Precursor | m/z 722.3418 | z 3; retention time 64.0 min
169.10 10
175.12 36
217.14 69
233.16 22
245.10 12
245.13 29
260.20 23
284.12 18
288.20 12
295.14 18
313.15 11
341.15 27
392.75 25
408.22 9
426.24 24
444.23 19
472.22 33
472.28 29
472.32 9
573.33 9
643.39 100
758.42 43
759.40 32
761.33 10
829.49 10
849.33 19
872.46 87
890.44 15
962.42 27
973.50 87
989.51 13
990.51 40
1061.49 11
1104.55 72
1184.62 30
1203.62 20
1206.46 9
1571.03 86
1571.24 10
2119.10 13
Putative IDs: {"MLMDPM[Oxidation]GGIVMTNDGNAILR": "50%", "MLM[Oxidation]DPMGGIVMTNDGNAILR": "35%"}
The fragments leave the site open.
Protein: T-complex protein 1 subunit gamma (A0A3Q0KEY1)
Protein's organism: Schistosoma mansoni
Neutral mass: 2164.004 Da
Annotation (first sequence): 175.12 -> y1, 217.14 -> a2, 245.10 -> int PM[Oxidation], 245.13 -> b2, 288.20 -> y2, 472.22 -> int PM[Oxidation]GGI, 472.32 -> y4, 643.39 -> y6, 758.42 -> y7, 849.33 -> b8, 872.46 -> y8, 962.42 -> b9, 973.50 -> y9, 1061.49 -> b10, 1104.55 -> y10, 1203.62 -> y11

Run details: This one is from Schistosoma mansoni. Conditions of this sample: material: esophageal fragment; time: adult, 45 days after mouse infection. Protease for the digest: trypsin.